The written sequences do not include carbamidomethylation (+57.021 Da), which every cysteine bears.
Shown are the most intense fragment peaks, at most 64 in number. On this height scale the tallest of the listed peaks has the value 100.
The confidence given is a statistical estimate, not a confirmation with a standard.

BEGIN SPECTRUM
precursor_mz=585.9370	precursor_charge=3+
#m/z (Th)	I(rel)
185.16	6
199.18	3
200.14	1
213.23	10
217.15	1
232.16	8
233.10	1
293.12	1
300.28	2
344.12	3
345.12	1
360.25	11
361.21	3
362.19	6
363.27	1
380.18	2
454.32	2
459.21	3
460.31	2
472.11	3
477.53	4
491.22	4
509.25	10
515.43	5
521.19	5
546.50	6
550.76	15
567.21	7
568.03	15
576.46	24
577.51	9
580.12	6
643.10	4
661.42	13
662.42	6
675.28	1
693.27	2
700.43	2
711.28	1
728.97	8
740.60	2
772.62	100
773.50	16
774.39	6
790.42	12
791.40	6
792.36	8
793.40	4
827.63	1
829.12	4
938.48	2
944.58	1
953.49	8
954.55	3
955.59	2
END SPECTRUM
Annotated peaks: y(10)++ 643.10, y(12)++ +GD 728.97, y(13)++ +S 772.62, y(14)++ +L 829.12, b(2) +VL 213.23, b(3) +S 300.28, b(5) +GD 472.11, a(2) 185.16, precursor-H2O+++ 580.12
Best hit: VLSGDEGYNEDM[Oxidation]VRR (prob. 0.99)
Modifications: oxidation on M12; Monoisotopic mass: 1754.7894 Da; Matched intensity: 36%; Backbone bonds with an ion: 4 of 14; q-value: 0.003; Protein: Transcription regulatory protein SNF12 (SNF12, P53628); Protein positions: 528-542; Species: Saccharomyces cerevisiae; Order not fixed by the main ion series: G4-D5, E6-R15

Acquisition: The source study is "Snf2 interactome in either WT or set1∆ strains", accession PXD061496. Derived from Saccharomyces cerevisiae. Cleaved with trypsin. Instrument used: Orbitrap Fusion. Expect fragment mass errors of up to 0.5 m/z.